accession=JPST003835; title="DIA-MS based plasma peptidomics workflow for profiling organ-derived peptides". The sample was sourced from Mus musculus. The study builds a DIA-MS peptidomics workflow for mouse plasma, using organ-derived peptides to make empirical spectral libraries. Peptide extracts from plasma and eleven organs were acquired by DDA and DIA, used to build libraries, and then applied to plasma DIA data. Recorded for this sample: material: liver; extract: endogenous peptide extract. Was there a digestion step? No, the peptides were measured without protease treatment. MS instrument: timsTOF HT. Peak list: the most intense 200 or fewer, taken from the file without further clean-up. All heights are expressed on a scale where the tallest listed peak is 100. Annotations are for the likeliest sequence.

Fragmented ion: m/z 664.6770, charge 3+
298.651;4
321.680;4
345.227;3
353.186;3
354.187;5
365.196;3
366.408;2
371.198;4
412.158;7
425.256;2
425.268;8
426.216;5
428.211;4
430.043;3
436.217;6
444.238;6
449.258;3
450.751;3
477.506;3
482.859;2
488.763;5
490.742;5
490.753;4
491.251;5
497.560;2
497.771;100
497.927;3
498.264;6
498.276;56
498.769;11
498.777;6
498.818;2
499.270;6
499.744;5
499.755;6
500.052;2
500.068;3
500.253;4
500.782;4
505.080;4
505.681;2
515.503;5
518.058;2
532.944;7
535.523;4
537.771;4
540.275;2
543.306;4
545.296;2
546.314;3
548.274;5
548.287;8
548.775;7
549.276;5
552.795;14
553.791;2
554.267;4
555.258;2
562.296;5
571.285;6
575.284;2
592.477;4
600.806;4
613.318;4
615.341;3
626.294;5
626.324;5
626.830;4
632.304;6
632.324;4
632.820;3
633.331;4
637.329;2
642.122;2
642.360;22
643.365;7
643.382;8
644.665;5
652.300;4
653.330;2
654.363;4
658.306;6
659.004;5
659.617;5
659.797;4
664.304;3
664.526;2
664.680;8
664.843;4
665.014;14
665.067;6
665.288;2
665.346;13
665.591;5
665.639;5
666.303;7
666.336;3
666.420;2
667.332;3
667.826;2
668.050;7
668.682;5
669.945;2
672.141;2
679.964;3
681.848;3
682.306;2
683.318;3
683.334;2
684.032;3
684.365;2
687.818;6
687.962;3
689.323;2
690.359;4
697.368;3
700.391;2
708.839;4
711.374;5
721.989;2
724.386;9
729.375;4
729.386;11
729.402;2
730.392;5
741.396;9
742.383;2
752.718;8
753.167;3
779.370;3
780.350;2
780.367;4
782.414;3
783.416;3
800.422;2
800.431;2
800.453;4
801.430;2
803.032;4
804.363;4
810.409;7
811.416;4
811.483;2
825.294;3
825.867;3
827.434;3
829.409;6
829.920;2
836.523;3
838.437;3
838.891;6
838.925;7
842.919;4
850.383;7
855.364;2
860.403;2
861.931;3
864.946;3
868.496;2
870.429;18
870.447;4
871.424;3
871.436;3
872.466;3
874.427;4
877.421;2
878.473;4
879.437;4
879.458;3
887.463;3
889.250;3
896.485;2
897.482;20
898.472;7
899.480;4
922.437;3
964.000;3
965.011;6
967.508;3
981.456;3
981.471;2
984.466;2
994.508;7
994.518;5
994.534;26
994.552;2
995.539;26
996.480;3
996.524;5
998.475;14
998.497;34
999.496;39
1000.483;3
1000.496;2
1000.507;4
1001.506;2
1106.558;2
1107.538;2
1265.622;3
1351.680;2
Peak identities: 345.227 (y3) | 545.296 (y5) | 642.360 (y6) | 321.680 (y6^2) | 729.386 (y7) | 365.196 (y7^2) | 800.431 (y8) | 897.482 (y9) | 994.534 (y10) | 497.771 (y10^2) | 626.324 (y12^2) | 690.359 (y13^2) | 838.437 (y16^2) | 741.396 (b7) | 371.198 (b7^2) | 870.429 (b8) | 998.497 (b9) | 499.744 (b9^2) | 548.274 (b10^2) | 632.324 (b12^2) | 711.374 (y7-H2O) | 782.414 (y8-H2O) | 783.416 (y8-NH3) | 879.458 (y9-H2O) | 488.763 (y10-H2O^2) | 552.795 (y11-H2O^2) | 681.848 (y13-NH3^2) | 829.409 (y16-H2O^2) | 298.651 (b6-NH3^2) | 981.471 (b9-NH3) | 490.742 (b9-H2O^2) | 667.332 (b13-NH3^2) | 780.367 (b15-NH3^2) | 659.004 (precursor-NH3^3) | 664.680 (precursor^3) | 498.276 (y10^2 iso1) | 498.777 (y10^2 iso2) | 548.775 (b10^2 iso1) | 549.276 (b10^2 iso2) | 626.830 (y12^2 iso1) | 632.820 (b12^2 iso1) | 643.365 (y6 iso1) | 665.014 (precursor^3 iso1) | 665.346 (precursor^3 iso2) | 730.392 (y7 iso1) | 801.430 (y8 iso1) | 871.424 (b8 iso1) | 871.436 (b8 iso1) | 995.539 (y10 iso1) | 999.496 (b9 iso1) | 1000.496 (b9 iso2) | 1000.507 (b9 iso2) | 1001.506 (b9 iso3)
Peptide matches: {"STKPQAQEQPPASPEALRG": "90%"}
PTMs: none; Molecular formula: C84H138N26O30; Precursor error: +1.0 ppm; Explained intensity: 50%; Bond coverage: 11 of 18; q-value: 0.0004; Organism: Mus musculus; Precursor neutral mass: 1991.009 Da; Order taken from the database: S1-K3, P4-A6, E15-A16, L17-G19